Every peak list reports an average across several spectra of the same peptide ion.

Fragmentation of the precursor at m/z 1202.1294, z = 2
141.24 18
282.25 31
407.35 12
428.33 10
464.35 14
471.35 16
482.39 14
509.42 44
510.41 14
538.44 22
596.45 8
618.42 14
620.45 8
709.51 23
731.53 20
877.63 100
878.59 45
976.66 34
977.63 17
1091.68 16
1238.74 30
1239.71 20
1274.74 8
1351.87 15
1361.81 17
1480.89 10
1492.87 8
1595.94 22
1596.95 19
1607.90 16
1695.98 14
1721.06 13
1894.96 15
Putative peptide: PALNIAEVDEIFDVPLEMFLK (prob. 0.99)
Mods: none; Molecular formula: C112H175N23O33S; Calculated monoisotopic mass: 2402.2443 Da; Backbone bonds with an ion: 12 of 20; Residues whose order the peaks leave open: P1-L3, N4-I5, A6-E7, P15-E17, F19-K21
Annotation:
| m/z | ion |
|---|---|
| 141.24 | a(2) |
| 282.25 | b(3) |
| 407.35 | y(3) |
| 509.42 | b(5) |
| 510.41 | b(5) 13C |
| 538.44 | y(4) |
| 709.51 | b(7) |
| 877.63 | y(7) |
| 878.59 | y(7) 13C |
| 976.66 | y(8) |
| 977.63 | y(8) 13C |
| 1091.68 | y(9) |
| 1238.74 | y(10) |
| 1239.71 | y(10) 13C |
| 1351.87 | y(11) |
| 1480.89 | y(12) |
| 1595.94 | y(13) |
| 1596.95 | y(13) 13C |
| 1894.96 | y(16) |

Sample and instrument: Biological source: Zea mays. For these spectra the fragmentation method was HCD. MS2 resolution: low (0.5 m/z tolerance).